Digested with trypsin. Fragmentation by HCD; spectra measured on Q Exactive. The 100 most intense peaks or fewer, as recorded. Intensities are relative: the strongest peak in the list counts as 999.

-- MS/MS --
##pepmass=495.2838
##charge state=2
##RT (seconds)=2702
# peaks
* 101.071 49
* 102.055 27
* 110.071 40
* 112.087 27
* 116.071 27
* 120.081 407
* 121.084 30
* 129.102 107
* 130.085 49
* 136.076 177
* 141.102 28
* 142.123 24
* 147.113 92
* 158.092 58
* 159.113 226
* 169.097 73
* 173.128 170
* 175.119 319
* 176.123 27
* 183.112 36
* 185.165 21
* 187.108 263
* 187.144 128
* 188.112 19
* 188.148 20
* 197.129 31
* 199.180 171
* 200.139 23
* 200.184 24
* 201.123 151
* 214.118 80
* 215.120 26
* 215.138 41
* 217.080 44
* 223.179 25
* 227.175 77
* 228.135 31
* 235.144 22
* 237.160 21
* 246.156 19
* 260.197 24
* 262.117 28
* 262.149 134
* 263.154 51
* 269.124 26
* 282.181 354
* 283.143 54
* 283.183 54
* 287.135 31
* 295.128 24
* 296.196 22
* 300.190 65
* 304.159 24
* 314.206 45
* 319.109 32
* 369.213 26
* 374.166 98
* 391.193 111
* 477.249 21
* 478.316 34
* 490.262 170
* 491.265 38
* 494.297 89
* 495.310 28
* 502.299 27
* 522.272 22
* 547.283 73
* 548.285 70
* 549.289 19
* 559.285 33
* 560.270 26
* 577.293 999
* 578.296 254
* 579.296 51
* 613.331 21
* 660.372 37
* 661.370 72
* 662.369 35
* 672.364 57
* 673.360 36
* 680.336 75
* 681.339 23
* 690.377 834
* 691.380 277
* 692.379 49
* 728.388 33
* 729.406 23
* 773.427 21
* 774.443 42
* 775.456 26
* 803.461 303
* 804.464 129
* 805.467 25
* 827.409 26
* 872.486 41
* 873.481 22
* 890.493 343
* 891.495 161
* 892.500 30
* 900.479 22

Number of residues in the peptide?
9 residues long.

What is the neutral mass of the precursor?
The calculation (m/z − 1.00728) × 2 returns 988.553 Da.

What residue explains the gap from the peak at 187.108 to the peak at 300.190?
The gap is 113.082, which matches leucine or isoleucine (L/I), residue mass 113.084.

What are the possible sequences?
VSILSVSER (0.99)

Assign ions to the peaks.
102.055 (E immonium), 112.087 (R-NH3 immonium), 158.092 (y1-NH3), 159.113 (a2), 169.097 (b2-H2O), 173.128 (internal SI-CO), 175.119 (y1), 176.123 (y1 13C), 183.112 (internal SI-H2O), 187.108 (b2), 188.112 (b2 13C), 199.180 (internal IL-CO), 200.184 (internal IL-CO 13C), 201.123 (internal SI), 217.080 (internal SE), 227.175 (internal IL), 282.181 (b3-H2O), 283.183 (b3-H2O 13C), 287.135 (y2-NH3), 296.196 (internal SIL-H2O), 300.190 (b3), 304.159 (y2), 314.206 (internal SIL), 374.166 (y3-NH3), 391.193 (y3), 490.262 (y4), 491.265 (y4 13C), 559.285 (y5-H2O), 560.270 (y5-NH3), 577.293 (y5), 578.296 (y5 13C), 579.296 (y5 13C2), 672.364 (y6-H2O), 690.377 (y6), 691.380 (y6 13C), 692.379 (y6 13C2), 803.461 (y7), 804.464 (y7 13C), 805.467 (y7 13C2), 872.486 (y8-H2O), 890.493 (y8), 891.495 (y8 13C), 892.500 (y8 13C2)

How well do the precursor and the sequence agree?
A theoretical m/z of 495.2849 puts the error at -2.3 ppm.

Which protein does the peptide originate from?
MIP05919p (Dmel\CG4884, Q9VAX9), residues 148 to 156.

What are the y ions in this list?
y1, y2, y3, y4, y5, y6, y7 and y8.

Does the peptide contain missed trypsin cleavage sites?
Missed cleavages: none.